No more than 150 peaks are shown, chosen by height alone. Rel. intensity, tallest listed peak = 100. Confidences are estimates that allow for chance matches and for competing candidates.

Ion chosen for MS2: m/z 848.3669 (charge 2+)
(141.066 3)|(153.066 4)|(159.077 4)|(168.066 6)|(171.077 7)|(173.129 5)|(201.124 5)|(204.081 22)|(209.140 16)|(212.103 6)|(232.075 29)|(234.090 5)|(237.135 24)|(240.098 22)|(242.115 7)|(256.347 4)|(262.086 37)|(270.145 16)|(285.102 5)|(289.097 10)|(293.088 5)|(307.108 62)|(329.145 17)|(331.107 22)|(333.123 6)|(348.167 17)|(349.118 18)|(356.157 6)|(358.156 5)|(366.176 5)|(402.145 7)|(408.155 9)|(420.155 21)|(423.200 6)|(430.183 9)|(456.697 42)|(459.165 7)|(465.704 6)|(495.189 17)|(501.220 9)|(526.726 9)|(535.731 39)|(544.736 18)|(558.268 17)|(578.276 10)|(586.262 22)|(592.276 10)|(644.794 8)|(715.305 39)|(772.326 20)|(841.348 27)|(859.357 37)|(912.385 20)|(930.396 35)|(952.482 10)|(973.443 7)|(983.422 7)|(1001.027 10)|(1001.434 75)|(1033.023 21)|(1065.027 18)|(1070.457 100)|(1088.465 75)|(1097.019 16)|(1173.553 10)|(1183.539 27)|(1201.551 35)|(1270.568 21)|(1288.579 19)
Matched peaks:
y3 +C[Carbamidomethyl]AG	307.108
y4 +T	408.155
y5 +S	495.189
b2 +HV	237.135
b3 +E	366.176
b4 +G	423.200
b5 +Y	586.262
b6 +E	715.305
b7 +G	772.326
b8 +S	859.357
b8++	430.183
b9 +A	930.396
b9++	465.704
b10 +A	1001.434
b10++	501.220
b11 +S	1088.465
b11++	544.736
b12 +I	1201.551
b13 +S	1288.579
b13++	644.794
y3-H2O	289.097
b3-H2O	348.167
b8-H2O	841.348
b9-H2O	912.385
b9-H2O++	456.697
b10-H2O	983.422
b11-H2O	1070.457
b11-H2O++	535.731
b12-H2O	1183.539
b12-H2O++	592.276
b13-H2O	1270.568
a2	209.140
a5	558.268
a10	973.443
a12	1173.553
internal-SA-H2O	141.066
internal-SA	159.077
internal-SI-CO	173.129
internal-SI	201.124
internal-C[Carbamidomethyl]A-CO	204.081
internal-C[Carbamidomethyl]A	232.075
internal-TC[Carbamidomethyl]-CO	234.090
internal-TC[Carbamidomethyl]	262.086
internal-STC[Carbamidomethyl]-H2O	331.107
internal-TC[Carbamidomethyl]A	333.123
internal-STC[Carbamidomethyl]	349.118
internal-STC[Carbamidomethyl]A	420.155
Sequences that fit: {"HVEGYEGSAASISTC[Carbamidomethyl]AG": "99%"}
Modified residues: carbamidomethylation on C15
Chemical formula: C69H106N20O28S
Calculated monoisotopic mass: 1694.7206 Da
Protein's organism: Mus musculus
Observed mass: 1694.719 Da
Order taken from the database: H1-V2, C15-G17

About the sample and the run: The workflow contained no protease digestion step. The measurements were made on Q Exactive.